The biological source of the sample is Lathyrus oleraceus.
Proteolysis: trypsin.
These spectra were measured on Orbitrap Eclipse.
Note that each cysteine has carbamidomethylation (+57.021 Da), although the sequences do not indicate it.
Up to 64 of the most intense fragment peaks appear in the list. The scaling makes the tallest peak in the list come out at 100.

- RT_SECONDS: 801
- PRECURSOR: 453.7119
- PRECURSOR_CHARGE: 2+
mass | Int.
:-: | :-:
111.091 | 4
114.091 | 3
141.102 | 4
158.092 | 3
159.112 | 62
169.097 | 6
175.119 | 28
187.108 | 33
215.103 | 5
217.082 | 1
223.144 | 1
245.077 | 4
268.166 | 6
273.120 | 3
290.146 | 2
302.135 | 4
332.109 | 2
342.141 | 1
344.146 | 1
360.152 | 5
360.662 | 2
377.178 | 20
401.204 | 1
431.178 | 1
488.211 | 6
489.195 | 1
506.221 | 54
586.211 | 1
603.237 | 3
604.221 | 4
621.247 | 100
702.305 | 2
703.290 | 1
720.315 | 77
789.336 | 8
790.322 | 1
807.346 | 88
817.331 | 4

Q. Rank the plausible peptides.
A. VSVDESDR [99%]

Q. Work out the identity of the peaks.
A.
* 175.119 = y1
* 290.146 = y2
* 377.178 = y3
* 506.221 = y4
* 621.247 = y5
* 720.315 = y6
* 360.662 = y6++
* 807.346 = y7
* 187.108 = b2
* 401.204 = b4
* 158.092 = y1-NH3
* 273.120 = y2-NH3
* 360.152 = y3-NH3
* 488.211 = y4-H2O
* 489.195 = y4-NH3
* 603.237 = y5-H2O
* 604.221 = y5-NH3
* 702.305 = y6-H2O
* 703.290 = y6-NH3
* 789.336 = y7-H2O
* 790.322 = y7-NH3
* 169.097 = b2-H2O
* 268.166 = b3-H2O
* 159.112 = a2
* 215.103 = int. VD
* 217.082 = int. ES
* 245.077 = int. DE
* 302.135 = int. SVD
* 332.109 = int. DES
* 344.146 = int. VDE
* 431.178 = int. SVDE

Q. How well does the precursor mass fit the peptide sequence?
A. Referenced to the computed m/z of 453.7118, the error is +0.2 ppm.

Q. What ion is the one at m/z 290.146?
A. You are looking at y2 at m/z 290.146, which corresponds to the last 2 residues (DR), charge 1+.